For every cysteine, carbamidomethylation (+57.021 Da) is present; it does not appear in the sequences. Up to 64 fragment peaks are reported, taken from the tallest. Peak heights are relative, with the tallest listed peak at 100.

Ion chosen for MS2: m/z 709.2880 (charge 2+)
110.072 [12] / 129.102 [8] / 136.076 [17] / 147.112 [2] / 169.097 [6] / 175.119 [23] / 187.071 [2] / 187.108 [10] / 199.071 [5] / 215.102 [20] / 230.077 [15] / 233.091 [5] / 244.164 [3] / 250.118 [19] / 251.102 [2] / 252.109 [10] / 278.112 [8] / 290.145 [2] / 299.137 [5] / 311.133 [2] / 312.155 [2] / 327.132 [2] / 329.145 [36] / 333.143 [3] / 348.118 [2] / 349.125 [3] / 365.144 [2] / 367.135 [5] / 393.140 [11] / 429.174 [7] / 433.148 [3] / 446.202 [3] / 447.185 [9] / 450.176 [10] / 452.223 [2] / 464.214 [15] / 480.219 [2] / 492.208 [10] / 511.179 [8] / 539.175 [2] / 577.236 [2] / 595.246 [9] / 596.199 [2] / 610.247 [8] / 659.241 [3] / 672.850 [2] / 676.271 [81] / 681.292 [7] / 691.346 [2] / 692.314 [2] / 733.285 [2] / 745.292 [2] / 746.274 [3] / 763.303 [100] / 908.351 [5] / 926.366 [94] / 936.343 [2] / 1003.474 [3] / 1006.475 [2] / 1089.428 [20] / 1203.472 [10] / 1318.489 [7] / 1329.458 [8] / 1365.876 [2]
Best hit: VDNYYSPECDR
Match confidence: very high
Other candidates: nothing close
PTMs: only the fixed ones; Formula: C59H84N16O23S; Error: -0.1 ppm; Matched intensity: 78%; Cleavages seen: 9 of 10; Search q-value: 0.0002; Order not fixed by the main ion series: P7-E8
Assigned peaks:
110.072 [12] <?> / 129.102 [8] <?> / 136.076 [17] <immonium Y> / 147.112 [2] <?> / 169.097 [6] <?> / 175.119 [23] <y1> / 187.071 [2] <?> / 187.108 [10] <a2> / 199.071 [5] <?> / 215.102 [20] <b2> / 230.077 [15] <int(DN)> / 233.091 [5] <int(YS-H2O)> / 244.164 [3] <?> / 250.118 [19] <int(NY-CO)> / 251.102 [2] <int(YS)> / 252.109 [10] <?> / 278.112 [8] <int(NY)> / 290.145 [2] <y2> / 299.137 [5] <int(YY-CO)> / 311.133 [2] <b3-H2O> / 312.155 [2] <?> / 327.132 [2] <int(YY)> / 329.145 [36] <b3> / 333.143 [3] <?> / 348.118 [2] <?> / 349.125 [3] <?> / 365.144 [2] <?> / 367.135 [5] <?> / 393.140 [11] <int(DNY)> / 429.174 [7] <?> / 433.148 [3] <y3-NH3> / 446.202 [3] <?> / 447.185 [9] <?> / 450.176 [10] <y3> / 452.223 [2] <?> / 464.214 [15] <a4> / 480.219 [2] <?> / 492.208 [10] <b4> / 511.179 [8] <?> / 539.175 [2] <?> / 577.236 [2] <?> / 595.246 [9] <?> / 596.199 [2] <?> / 610.247 [8] <?> / 659.241 [3] <y5-NH3> / 672.850 [2] <?> / 676.271 [81] <y5> / 681.292 [7] <?> / 691.346 [2] <?> / 692.314 [2] <?> / 733.285 [2] <?> / 745.292 [2] <y6-H2O> / 746.274 [3] <y6-NH3> / 763.303 [100] <y6> / 908.351 [5] <y7-H2O> / 926.366 [94] <y7> / 936.343 [2] <?> / 1003.474 [3] <?> / 1006.475 [2] <?> / 1089.428 [20] <y8> / 1203.472 [10] <y9> / 1318.489 [7] <y10> / 1329.458 [8] <?> / 1365.876 [2] <?>

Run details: Sample conditions: organism: microbial mat metagenome (Epsilon- and Gammaproteobacteria); material: filamentous microbial biofilm; setting: shallow-water marine gas vent, about 3 m depth; extract: total protein, Laemmli buffer and urea, in-gel trypsin digest; method: label-free nanoLC-MS/MS, C18, Q Exactive HF, data-dependent acquisition. The proteins were cleaved with trypsin.